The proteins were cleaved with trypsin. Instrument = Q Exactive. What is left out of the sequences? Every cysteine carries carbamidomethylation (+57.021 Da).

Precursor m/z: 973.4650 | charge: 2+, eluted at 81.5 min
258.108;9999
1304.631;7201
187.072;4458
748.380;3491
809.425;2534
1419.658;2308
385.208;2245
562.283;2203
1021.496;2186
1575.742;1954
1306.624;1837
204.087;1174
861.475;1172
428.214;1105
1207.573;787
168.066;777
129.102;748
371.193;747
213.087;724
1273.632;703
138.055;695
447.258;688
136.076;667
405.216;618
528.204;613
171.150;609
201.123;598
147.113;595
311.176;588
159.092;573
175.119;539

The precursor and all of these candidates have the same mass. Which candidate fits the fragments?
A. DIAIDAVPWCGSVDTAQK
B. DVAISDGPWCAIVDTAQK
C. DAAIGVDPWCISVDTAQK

C, sequence DAAIGVDPWCISVDTAQK.

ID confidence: 90%
Peak annotations:
| m/z | ion |
|---|---|
| 258.11 | b3 |
| 1304.63 | y11 |
| 187.07 | b2 |
| 748.38 | y7 |
| 1419.66 | y12 |
| 385.21 | IGVD internal |
| 562.28 | y5 |
| 1021.50 | y9 |
| 1575.74 | y14 |
| 861.48 | y8 |
| 428.21 | b5 |
| 1207.57 | y10 |
| 129.10 | y1-H2O |
| 371.19 | b4 |
| 213.09 | DP internal |
| 447.26 | y4 |
| 201.12 | IS internal |
| 147.11 | y1 |
| 159.09 | W immonium |